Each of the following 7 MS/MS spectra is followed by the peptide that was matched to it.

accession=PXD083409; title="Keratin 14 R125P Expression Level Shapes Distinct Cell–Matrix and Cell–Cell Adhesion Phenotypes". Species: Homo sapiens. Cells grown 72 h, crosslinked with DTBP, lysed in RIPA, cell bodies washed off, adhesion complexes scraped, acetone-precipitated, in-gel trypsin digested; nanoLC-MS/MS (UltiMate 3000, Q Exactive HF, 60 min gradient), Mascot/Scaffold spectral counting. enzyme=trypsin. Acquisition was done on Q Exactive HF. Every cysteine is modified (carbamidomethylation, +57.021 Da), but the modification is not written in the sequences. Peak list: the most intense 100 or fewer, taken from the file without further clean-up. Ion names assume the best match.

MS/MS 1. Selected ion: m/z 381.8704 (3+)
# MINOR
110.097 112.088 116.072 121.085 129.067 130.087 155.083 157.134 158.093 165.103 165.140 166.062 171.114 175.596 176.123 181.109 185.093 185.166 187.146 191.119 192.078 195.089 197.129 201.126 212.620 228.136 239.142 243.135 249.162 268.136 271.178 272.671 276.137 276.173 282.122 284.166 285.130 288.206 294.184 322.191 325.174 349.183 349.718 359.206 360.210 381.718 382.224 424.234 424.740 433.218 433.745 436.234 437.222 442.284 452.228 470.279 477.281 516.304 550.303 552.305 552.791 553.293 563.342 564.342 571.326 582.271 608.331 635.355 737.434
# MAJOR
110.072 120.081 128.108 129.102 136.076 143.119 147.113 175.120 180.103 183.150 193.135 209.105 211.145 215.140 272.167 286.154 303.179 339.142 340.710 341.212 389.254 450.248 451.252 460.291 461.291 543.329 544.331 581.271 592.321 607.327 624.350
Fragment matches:
175.120	y(1) +R
303.179	y(2) +Q
450.248	y(3) +F
282.122	b(3) +GSH
339.142	b(4) +G
452.228	b(5) +L
581.271	b(6) +E
158.093	y(1)-NH3
286.154	y(2)-NH3
433.218	y(3)-NH3
424.234	a(5)
110.072	imm H
112.088	imm R-NH3
120.081	imm F
121.085	imm F M+1
176.123	y(1) M+1
451.252	y(3) M+1
582.271	b(6) M+1
Ranking:
- GSHGLEIFQR: confident
Mass error: +5.3 ppm; Bond coverage: 7 of 9; Precursor neutral mass: 1142.589 Da

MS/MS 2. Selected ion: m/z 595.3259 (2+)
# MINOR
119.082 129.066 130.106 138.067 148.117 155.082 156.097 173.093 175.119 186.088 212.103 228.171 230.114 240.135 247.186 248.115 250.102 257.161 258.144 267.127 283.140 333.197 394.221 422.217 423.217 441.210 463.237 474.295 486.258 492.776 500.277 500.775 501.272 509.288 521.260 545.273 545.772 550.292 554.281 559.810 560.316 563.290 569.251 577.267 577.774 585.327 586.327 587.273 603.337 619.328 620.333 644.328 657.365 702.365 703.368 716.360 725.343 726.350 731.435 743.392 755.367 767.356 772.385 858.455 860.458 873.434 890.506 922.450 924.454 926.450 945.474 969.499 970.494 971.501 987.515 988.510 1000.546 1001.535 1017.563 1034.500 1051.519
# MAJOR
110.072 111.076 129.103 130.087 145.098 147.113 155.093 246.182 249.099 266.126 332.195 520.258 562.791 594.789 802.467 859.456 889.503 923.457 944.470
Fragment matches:
147.113	y(1) +K
246.182	y(2) +V
474.295	y(4) +LD
603.337	y(5) +E
731.435	y(6) +K
802.467	y(7) +A
889.503	y(8) +S
1017.563	y(9) +Q
509.288	y(9)²⁺
559.810	y(10)²⁺ +T
173.093	b(2) +AT
716.360	b(7)
944.470	b(9) +LD
129.103	y(1)-H2O
130.087	y(1)-NH3
228.171	y(2)-H2O
585.327	y(5)-H2O
1000.546	y(9)-NH3
500.277	y(9)-H2O²⁺
500.775	y(9)-NH3²⁺
155.082	b(2)-H2O
283.140	b(3)-H2O
441.210	b(5)-H2O
926.450	b(9)-H2O
145.098	a(2)
586.327	p-H2O²⁺
486.258	internal KELD
130.106	y(1)-H2O M+1
148.117	y(1) M+1
247.186	y(2) M+1
501.272	y(9)-NH3²⁺ M+1
560.316	y(10)²⁺ M+1
890.506	y(8) M+1
945.474	b(9) M+1
Ranking:
- ATQSAKELDVK: confident
Mass error: +1.9 ppm; Bond coverage: 9 of 10; Protein match: Laminin subunit alpha-3 (LAMA3, Q16787); Precursor neutral mass: 1188.637 Da

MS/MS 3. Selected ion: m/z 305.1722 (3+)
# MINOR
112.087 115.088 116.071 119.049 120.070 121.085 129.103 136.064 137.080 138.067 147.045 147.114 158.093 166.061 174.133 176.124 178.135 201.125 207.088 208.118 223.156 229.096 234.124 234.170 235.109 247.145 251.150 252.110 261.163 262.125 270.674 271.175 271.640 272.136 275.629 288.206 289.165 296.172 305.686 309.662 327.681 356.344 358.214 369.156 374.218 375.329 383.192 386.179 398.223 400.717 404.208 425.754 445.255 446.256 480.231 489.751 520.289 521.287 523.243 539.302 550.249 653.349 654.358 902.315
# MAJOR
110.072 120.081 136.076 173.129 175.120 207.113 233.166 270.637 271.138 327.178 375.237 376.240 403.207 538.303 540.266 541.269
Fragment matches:
175.120	y(1) +R
289.165	y(2) +N
403.207	y(3) +N
540.266	y(4) +H
270.637	y(4)²⁺
653.349	y(5) +L
327.178	y(5)²⁺
400.717	y(6)²⁺ +F
261.163	b(2) +LF
158.093	y(1)-NH3
272.136	y(2)-NH3
386.179	y(3)-NH3
523.243	y(4)-NH3
262.125	y(4)-NH3²⁺
233.166	a(2)
223.156	internal LH-CO
229.096	internal NN
251.150	internal LH
252.110	internal HN
398.223	internal FLH
110.072	imm H
112.087	imm R-NH3
120.081	imm F
121.085	imm F M+1
176.124	y(1) M+1
234.170	a(2) M+1
271.138	y(4)²⁺ M+1
271.640	y(4)²⁺ M+2
327.681	y(5)²⁺ M+1
404.208	y(3) M+1
541.269	y(4) M+1
654.358	y(5) M+1
Ranking:
- LFLHNNR: confident
Mass error: +2.0 ppm; Bond coverage: 6 of 6; Protein match: Peroxidasin homolog (PXDN, Q92626); Precursor neutral mass: 912.495 Da

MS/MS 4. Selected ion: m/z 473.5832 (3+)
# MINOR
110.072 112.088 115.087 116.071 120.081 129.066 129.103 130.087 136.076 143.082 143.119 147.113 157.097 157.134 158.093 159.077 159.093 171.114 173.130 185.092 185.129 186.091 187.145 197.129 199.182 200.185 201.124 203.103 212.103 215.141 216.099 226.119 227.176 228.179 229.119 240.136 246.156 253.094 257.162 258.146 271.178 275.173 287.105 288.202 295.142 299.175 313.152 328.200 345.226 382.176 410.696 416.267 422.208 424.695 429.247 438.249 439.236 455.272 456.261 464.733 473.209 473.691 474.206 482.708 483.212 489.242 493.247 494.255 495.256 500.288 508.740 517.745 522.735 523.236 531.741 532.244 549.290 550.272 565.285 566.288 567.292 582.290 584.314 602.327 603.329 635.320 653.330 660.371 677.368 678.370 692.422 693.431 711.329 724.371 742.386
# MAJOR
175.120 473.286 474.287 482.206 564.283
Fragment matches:
147.113	y(1) +K
275.173	y(2) +Q
422.208	y(3) +M(ox)
493.247	y(4) +A
564.283	y(5) +A
677.368	y(6) +I
185.092	b(2) +SP
313.152	b(3) +Q
129.103	y(1)-H2O
130.087	y(1)-NH3
257.162	y(2)-H2O
258.146	y(2)-NH3
429.247	y(4)-CH4SO
500.288	y(5)-CH4SO
295.142	b(3)-H2O
382.176	b(4)-H2O
495.256	b(5)-H2O
582.290	b(6)-H2O
653.330	b(7)-H2O
724.371	b(8)-H2O
157.097	a(2)
565.285	y(5) M+1
566.288	y(5) M+2
678.370	y(6) M+1
Ranking:
- SPQSLSAAIAAM(ox)QK: confident
Mass error: +3.0 ppm; Bond coverage: 8 of 13; Protein match: Matrix metalloproteinase-14 (MMP14, P50281); Precursor neutral mass: 1417.728 Da

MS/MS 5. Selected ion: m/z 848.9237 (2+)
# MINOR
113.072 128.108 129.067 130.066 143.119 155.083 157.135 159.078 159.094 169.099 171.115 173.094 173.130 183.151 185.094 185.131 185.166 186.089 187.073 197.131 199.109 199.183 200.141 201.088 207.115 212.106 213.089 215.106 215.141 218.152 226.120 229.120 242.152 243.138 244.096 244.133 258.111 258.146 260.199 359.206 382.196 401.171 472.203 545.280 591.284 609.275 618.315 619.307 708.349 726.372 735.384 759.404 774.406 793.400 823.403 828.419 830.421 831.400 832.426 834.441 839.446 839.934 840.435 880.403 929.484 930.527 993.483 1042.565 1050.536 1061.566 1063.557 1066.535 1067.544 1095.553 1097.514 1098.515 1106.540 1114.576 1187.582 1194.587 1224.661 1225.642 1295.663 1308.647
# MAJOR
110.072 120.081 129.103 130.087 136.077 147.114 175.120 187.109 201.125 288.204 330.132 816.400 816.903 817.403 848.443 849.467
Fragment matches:
147.114	y(1) +K
218.152	y(2) +A
609.275	y(5) +PM(ox)M(ox)
708.349	y(6) +V
880.403	y(8) +GD
993.483	y(9) +L
1106.540	y(10) +I
244.133	b(3) +SGV
591.284	b(6) +EAF
129.103	y(1)-H2O
130.087	y(1)-NH3
200.141	y(2)-H2O
201.125	y(2)-NH3
816.400	y(8)-CH4SO
929.484	y(9)-CH4SO
1042.565	y(10)-CH4SO
545.280	y(10)-NH3²⁺
618.315	y(11)-H2O²⁺
226.120	b(3)-H2O
839.934	p-H2O²⁺
120.081	imm F
817.403	y(8)-CH4SO M+1
840.435	p-H2O²⁺ M+1
Ranking:
- SGVEAFILGDVPM(ox)M(ox)AK: probable
- DVDAAYMNKVELEAK as its M+1 isotope: unlikely
Mass error: +6.9 ppm; Bond coverage: 8 of 15; Protein match: Sorting nexin-33 (SNX33, Q8WV41); Precursor neutral mass: 1695.833 Da

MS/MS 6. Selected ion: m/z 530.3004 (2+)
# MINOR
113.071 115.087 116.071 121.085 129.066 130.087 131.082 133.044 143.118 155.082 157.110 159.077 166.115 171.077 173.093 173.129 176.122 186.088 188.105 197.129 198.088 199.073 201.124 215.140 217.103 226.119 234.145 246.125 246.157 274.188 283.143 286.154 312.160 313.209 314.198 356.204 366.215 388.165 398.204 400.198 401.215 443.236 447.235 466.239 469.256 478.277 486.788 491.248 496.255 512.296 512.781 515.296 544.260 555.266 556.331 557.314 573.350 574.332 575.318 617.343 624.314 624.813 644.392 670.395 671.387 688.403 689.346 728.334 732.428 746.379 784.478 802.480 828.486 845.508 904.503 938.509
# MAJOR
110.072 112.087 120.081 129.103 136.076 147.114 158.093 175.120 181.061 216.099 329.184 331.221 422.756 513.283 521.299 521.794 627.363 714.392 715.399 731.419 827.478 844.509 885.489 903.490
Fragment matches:
175.120	y(1) +R
331.221	y(2) +R
573.350	y(4) +LE
644.392	y(5) +A
731.419	y(6) +S
366.215	y(6)²⁺
844.509	y(7) +L
422.756	y(7)²⁺
486.788	y(8)²⁺ +Q
216.099	b(2) +SQ
329.184	b(3) +L
885.489	b(8)
443.236	b(8)²⁺
157.110	y(1)-H2O
158.093	y(1)-NH3
313.209	y(2)-H2O
314.198	y(2)-NH3
556.331	y(4)-NH3
627.363	y(5)-NH3
714.392	y(6)-NH3
827.478	y(7)-NH3
478.277	y(8)-NH3²⁺
198.088	b(2)-H2O
199.073	b(2)-NH3
312.160	b(3)-NH3
398.204	b(4)-H2O
188.105	a(2)
521.299	p-H2O²⁺
521.794	p-NH3²⁺
131.082	internal SA-CO
159.077	internal SA
173.129	internal LS-CO
201.124	internal LS
286.154	internal ER
112.087	imm R-NH3
176.122	y(1) M+1
217.103	b(2) M+1
715.399	y(6)-NH3 M+1
732.428	y(6) M+1
828.486	y(7)-NH3 M+1
845.508	y(7) M+1
Ranking:
- SQLSALERR: confident
Mass error: +2.8 ppm; Bond coverage: 7 of 8; Protein match: Angiopoietin-related protein 4 (ANGPTL4, Q9BY76); Precursor neutral mass: 1058.586 Da

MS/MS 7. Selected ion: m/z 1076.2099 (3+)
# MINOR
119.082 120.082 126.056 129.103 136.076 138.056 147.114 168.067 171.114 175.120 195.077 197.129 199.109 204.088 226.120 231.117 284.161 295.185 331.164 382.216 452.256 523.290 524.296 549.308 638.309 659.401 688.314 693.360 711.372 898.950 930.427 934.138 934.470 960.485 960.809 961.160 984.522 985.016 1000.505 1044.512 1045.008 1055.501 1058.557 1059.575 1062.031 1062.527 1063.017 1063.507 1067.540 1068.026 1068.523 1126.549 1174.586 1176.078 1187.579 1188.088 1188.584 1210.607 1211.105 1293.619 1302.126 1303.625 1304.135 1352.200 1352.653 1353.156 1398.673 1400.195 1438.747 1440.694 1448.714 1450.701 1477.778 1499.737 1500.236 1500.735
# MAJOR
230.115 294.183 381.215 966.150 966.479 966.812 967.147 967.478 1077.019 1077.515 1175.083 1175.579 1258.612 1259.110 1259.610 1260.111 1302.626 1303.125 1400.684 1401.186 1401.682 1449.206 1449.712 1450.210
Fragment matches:
147.114	y(1) +K
294.183	y(2) +F
381.215	y(3) +S
452.256	y(4) +A
523.290	y(5) +A
638.309	y(6) +D
930.427	y(8) +YE
1126.549	y(10) +PV
1062.031	y(19)²⁺
1174.586	y(21)²⁺ +PQ
1258.612	y(23)²⁺ +PA
1302.126	y(24)²⁺ +S
1400.195	y(26)²⁺ +PV
1448.714	y(27)²⁺ +P
966.150	y(27)³⁺
230.115	b(2) +TQ
331.164	b(3) +T
711.372	b(7)
1352.653	b(25)²⁺
129.103	y(1)-H2O
1293.619	y(24)-NH3²⁺
693.360	b(7)-H2O
284.161	internal PVS
549.308	internal PPVSPA
120.082	imm F
136.076	imm Y
231.117	b(2) M+1
295.185	y(2) M+1
382.216	y(3) M+1
524.296	y(5) M+1
1062.527	y(19)²⁺ M+1
1353.156	b(25)²⁺ M+1
Ranking:
- TQTPPVSPAPQPTEERLPSSPVYEDAASFK: confident
Mass error: +7.7 ppm; Bond coverage: 15 of 29; Protein match: Src substrate cortactin (CTTN, Q14247); Precursor neutral mass: 3225.608 Da